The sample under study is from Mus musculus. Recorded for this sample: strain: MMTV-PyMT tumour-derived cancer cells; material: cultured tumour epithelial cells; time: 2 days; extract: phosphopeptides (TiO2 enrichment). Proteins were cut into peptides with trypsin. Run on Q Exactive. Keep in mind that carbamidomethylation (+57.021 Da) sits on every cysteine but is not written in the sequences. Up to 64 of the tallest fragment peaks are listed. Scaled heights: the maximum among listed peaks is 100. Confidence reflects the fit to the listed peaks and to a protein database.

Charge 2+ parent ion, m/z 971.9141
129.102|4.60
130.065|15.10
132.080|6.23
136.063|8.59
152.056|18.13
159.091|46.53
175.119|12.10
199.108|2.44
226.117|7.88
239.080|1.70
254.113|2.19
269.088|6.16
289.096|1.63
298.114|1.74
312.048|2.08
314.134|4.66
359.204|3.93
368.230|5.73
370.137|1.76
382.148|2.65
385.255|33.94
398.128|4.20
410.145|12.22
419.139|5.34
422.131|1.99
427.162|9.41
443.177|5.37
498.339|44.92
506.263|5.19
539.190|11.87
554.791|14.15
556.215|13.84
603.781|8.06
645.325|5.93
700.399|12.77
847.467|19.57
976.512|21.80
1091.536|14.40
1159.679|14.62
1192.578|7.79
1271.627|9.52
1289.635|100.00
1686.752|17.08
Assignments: immonium W = 159.091 | y1+ = 175.119 | int PT = 199.108 | int PTD = 314.134 | y3-NH3+ = 368.230 | y3+ = 385.255 | int EPTD = 443.177 | y4+ = 498.339 | b5-H3PO4+ = 556.215 | y11++ = 645.325 | y6+ = 700.399 | y7+ = 847.467 | y8+ = 976.512 | y9+ = 1091.536 | y10+ = 1192.578 | y11-H2O+ = 1271.627 | y11+ = 1289.635
Top hit: WS(ph)GNEPTDEFSDLPLR, 99%
Chemical formula: C82H120N21O32P | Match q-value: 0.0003 | Species: Mus musculus | Neutral mass: 1941.814 Da